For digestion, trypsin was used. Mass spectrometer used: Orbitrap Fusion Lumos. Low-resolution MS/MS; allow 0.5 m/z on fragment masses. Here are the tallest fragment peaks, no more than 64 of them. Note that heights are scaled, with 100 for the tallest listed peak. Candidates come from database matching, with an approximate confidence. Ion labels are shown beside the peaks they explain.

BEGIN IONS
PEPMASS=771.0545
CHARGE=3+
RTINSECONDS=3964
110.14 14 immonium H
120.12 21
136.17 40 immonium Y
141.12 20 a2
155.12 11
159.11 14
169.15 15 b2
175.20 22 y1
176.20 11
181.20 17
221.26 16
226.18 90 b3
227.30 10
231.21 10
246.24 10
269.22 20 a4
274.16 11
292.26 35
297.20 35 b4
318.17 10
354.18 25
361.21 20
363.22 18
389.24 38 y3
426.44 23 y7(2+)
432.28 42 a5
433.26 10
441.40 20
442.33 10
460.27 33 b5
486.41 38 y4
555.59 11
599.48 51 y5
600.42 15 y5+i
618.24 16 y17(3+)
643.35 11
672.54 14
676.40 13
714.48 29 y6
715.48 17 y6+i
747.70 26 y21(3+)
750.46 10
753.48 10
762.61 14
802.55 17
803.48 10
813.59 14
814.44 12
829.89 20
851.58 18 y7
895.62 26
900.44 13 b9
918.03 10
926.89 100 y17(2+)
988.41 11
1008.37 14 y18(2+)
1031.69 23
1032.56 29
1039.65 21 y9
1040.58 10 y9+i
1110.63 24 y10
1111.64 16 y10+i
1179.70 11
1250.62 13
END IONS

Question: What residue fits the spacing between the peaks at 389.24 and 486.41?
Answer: Gap 97.17: proline (P), residue mass 97.05.

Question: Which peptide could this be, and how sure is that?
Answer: APGAYPQQSMAVASTHDLPTLR (confidence 99%)

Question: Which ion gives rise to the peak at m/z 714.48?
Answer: m/z 714.48 corresponds to y6, i.e. the last 6 residues (DLPTLR), charge 1+.

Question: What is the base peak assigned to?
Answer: m/z 926.89 corresponds to y17(2+), i.e. the last 17 residues (PQQSMAVASTHDLPTLR), charge 2+.

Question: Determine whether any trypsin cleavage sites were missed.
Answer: Missed cleavages: none.